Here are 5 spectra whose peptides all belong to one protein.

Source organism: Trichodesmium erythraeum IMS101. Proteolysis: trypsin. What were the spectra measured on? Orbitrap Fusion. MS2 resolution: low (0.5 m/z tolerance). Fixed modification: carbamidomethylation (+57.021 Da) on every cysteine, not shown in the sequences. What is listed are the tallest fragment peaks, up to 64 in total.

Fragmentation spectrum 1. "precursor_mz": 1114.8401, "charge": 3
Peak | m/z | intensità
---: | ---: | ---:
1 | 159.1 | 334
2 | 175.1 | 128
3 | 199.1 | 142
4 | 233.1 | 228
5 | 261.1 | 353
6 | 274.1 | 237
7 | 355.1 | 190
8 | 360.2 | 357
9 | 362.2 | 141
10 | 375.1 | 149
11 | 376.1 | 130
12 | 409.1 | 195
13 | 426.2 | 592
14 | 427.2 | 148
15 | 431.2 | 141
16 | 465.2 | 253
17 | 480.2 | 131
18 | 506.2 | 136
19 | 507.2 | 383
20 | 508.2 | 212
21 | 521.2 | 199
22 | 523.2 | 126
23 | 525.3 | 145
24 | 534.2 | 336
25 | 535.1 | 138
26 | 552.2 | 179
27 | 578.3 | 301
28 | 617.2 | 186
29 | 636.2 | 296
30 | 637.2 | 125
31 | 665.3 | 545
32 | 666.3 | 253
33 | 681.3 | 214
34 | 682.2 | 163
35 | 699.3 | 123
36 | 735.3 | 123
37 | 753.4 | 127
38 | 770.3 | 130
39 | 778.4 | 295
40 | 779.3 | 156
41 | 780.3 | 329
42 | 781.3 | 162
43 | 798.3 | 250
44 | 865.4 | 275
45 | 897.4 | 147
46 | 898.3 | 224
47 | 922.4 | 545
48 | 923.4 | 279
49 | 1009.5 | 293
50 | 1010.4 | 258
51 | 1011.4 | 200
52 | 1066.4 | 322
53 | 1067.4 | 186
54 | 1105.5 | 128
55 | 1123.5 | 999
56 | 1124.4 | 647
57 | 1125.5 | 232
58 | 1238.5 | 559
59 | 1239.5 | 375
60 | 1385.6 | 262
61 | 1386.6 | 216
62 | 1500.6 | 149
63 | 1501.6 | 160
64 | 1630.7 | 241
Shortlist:
  VSWYDFVPTLNPYMEDFDGGSGSLSAFGQR 99%
Ion assignments:
- y1, 175.1
- y3, 360.2
- y4, 507.2
- y5, 578.3
- y6, 665.3
- y7, 778.4
- y8, 865.4
- y9, 922.4
- y10, 1009.5
- y11, 1066.4
- y11 2+, 534.2
- y12, 1123.5
- y13, 1238.5
- y14, 1385.6
- y15, 1500.6
- b6, 798.3
- b7, 897.4
- y12-H2O, 1105.5
- b3-H2O, 355.1
- b6-H2O, 780.3
- a6, 770.3
- immonium W, 159.1
- y6 13C, 666.3
- y7 13C, 779.3
- b6-H2O 13C, 781.3
- y9 13C, 923.4
- y11 13C, 1067.4
- y14 13C, 1386.6
- y15 13C, 1501.6

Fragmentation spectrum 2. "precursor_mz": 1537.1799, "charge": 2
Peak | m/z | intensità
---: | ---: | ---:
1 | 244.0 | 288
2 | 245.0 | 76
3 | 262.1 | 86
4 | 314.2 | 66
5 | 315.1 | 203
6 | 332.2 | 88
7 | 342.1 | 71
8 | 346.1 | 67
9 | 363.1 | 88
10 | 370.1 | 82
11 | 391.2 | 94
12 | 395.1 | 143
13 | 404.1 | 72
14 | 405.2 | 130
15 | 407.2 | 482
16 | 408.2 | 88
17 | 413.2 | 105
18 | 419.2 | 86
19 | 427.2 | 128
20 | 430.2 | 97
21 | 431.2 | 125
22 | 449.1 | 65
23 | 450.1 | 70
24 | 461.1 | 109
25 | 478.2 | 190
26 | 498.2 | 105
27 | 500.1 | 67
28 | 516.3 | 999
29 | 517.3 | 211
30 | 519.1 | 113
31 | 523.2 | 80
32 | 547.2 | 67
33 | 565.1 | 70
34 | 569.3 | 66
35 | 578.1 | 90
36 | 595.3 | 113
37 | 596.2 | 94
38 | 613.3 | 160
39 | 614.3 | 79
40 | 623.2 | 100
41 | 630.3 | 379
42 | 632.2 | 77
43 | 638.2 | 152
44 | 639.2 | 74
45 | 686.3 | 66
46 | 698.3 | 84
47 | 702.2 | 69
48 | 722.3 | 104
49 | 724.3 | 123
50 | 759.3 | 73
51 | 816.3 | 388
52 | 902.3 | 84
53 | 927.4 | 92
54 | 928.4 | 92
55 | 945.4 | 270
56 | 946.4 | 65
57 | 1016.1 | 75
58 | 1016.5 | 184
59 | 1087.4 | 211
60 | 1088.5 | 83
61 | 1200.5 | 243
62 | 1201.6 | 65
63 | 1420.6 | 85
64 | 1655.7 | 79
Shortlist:
  DQYACTYSPFSVSFGYLAAEGENPSQGK 99%
Ion assignments:
- y3, 332.2
- y4, 419.2
- y5, 516.3
- y6, 630.3
- y7, 759.3
- y8, 816.3
- y9, 945.4
- y10, 1016.5
- y11, 1087.4
- y12, 1200.5
- y14, 1420.6
- b2, 244.0
- b3, 407.2
- b4, 478.2
- b5, 638.2
- b7, 902.3
- y3-H2O, 314.2
- y3-NH3, 315.1
- y5-H2O, 498.2
- y6-NH3, 613.3
- y9-H2O, 927.4
- y9-NH3, 928.4
- b4-NH3, 461.1
- b6-NH3, 722.3
- a4, 450.1
- b3 13C, 408.2
- y5 13C, 517.3
- y6-NH3 13C, 614.3
- b5 13C, 639.2
- y9 13C, 946.4
- y11 13C, 1088.5
- y12 13C, 1201.6

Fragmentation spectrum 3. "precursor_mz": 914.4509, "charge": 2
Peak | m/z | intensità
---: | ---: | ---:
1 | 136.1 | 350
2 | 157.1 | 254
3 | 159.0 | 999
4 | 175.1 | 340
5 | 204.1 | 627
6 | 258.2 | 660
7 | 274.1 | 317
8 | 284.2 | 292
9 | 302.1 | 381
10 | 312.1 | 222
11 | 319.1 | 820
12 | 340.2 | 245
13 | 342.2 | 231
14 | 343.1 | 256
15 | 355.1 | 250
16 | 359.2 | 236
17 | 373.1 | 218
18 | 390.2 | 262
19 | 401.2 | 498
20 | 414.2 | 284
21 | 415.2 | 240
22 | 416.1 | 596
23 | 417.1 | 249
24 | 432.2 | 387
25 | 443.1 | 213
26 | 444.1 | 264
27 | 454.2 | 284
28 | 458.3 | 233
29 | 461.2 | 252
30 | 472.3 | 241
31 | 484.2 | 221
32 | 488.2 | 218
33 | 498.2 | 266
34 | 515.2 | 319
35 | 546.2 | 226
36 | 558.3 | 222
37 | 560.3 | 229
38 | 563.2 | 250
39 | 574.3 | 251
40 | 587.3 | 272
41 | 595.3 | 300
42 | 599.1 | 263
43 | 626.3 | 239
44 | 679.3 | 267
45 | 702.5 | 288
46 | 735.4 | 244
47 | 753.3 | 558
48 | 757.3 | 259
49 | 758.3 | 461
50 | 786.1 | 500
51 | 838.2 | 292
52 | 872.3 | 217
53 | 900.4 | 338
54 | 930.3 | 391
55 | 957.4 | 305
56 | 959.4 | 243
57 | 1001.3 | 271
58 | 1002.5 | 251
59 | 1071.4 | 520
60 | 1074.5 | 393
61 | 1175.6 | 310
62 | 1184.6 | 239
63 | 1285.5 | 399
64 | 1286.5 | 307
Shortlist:
  AADWVTINGFGTYLDGK 99%
Ion assignments:
- y2, 204.1
- y3, 319.1
- y4, 432.2
- y5, 595.3
- y7, 753.3
- y8, 900.4
- y9, 957.4
- y10, 1071.4
- y11, 1184.6
- y12, 1285.5
- y14 2+, 786.1
- b3, 258.2
- b4, 444.1
- b7, 757.3
- y3-NH3, 302.1
- y4-H2O, 414.2
- y6-NH3, 679.3
- y7-H2O, 735.4
- b6-H2O, 626.3
- a4, 416.1
- a5, 515.2
- immonium Y, 136.1
- immonium W, 159.0
- y12 13C, 1286.5

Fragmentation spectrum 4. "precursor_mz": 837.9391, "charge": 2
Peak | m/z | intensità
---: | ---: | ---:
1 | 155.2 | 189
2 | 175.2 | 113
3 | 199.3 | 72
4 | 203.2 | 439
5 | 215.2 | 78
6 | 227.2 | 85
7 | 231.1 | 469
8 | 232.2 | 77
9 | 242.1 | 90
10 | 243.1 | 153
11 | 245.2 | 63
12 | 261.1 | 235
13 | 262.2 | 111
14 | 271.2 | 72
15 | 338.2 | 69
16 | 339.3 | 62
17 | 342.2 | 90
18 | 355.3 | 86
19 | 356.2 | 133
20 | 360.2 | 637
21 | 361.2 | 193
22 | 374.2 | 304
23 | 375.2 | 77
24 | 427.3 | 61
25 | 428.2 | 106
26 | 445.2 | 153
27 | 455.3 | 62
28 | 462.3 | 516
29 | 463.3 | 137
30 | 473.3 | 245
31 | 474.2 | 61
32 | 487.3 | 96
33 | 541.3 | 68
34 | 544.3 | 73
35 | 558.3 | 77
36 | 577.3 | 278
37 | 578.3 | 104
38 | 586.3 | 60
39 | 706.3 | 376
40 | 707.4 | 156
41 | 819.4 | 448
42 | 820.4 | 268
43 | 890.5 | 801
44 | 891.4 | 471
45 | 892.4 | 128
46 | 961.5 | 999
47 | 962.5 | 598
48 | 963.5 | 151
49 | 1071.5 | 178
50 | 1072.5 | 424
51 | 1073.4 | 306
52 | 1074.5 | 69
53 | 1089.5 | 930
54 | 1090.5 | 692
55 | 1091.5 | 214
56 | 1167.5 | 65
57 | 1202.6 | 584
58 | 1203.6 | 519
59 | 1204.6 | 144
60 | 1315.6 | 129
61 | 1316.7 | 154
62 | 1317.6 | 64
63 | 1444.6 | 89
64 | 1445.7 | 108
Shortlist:
  VMELLQAAIEDTVSR 99%
Ion assignments:
- y1, 175.2
- y2, 262.2
- y3, 361.2
- y4, 462.3
- y5, 577.3
- y6, 706.3
- y7, 819.4
- y8, 890.5
- y9, 961.5
- y10, 1089.5
- y11, 1202.6
- y12, 1315.6
- y13, 1444.6
- b2, 231.1
- b3, 360.2
- b4, 473.3
- b5, 586.3
- y2-NH3, 245.2
- y10-H2O, 1071.5
- y10-NH3, 1072.5
- b3-H2O, 342.2
- b4-H2O, 455.3
- a2, 203.2
- a5, 558.3
- a4 or y4-NH3, 445.2
- y4 13C, 463.3
- b4 13C, 474.2
- y5 13C, 578.3
- y6 13C, 707.4
- y7 13C, 820.4
- y8 13C, 891.4
- y9 13C, 962.5
- y10-NH3 13C, 1073.4
- y10 13C, 1090.5
- y11 13C, 1203.6

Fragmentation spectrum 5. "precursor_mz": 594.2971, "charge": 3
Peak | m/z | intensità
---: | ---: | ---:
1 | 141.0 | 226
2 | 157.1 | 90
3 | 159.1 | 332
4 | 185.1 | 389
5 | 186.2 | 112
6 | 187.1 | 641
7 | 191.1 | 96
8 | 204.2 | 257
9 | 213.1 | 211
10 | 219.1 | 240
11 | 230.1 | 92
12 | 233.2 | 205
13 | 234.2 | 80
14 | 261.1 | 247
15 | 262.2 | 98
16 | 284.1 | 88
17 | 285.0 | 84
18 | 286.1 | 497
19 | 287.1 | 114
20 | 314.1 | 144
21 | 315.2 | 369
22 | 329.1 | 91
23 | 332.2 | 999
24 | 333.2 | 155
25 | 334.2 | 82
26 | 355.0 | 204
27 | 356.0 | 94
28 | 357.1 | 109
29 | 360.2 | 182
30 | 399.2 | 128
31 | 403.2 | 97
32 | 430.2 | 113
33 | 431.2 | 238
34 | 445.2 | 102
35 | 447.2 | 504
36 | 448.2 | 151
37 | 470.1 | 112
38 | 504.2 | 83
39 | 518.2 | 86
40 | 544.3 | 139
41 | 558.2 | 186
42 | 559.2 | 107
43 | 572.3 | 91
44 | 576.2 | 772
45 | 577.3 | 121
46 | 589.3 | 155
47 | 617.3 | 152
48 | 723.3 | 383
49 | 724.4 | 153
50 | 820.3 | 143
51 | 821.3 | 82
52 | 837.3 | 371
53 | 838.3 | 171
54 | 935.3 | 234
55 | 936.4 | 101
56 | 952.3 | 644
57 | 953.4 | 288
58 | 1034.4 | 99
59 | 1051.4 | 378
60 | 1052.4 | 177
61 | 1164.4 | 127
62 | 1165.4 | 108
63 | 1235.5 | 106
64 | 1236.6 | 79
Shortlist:
  GEVIFALVDNFEDQGK 99%
Ion assignments:
- y2, 204.2
- y3, 332.2
- y4, 447.2
- y5, 576.2
- y6, 723.3
- y7, 837.3
- y8, 952.3
- y9, 1051.4
- y10, 1164.4
- y11, 1235.5
- b2, 187.1
- b3, 286.1
- b4, 399.2
- b6, 617.3
- y3-H2O, 314.1
- y4-NH3, 430.2
- y5-H2O, 558.2
- y7-NH3, 820.3
- y9-NH3, 1034.4
- a2, 159.1
- a5, 518.2
- a6, 589.3
- y4 13C, 448.2
- y5 13C, 577.3
- y6 13C, 724.4
- y7-NH3 13C, 821.3
- y7 13C, 838.3
- y8 13C, 953.4
- y9 13C, 1052.4
- y10 13C, 1165.4
- y11 13C, 1236.6

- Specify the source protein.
  Carbohydrate-selective porin OprB (Tery_1234, Q116J0).

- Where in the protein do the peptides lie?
  VMELLQAAIEDTVSR (173-187), GEVIFALVDNFEDQGK (234-249), VSWYDFVPTLNPYMEDFDGGSGSLSAFGQR (342-371), DQYACTYSPFSVSFGYLAAEGENPSQGK (393-420), AADWVTINGFGTYLDGK (520-536).

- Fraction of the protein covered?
  covered=106; length=639 residues; coverage=17%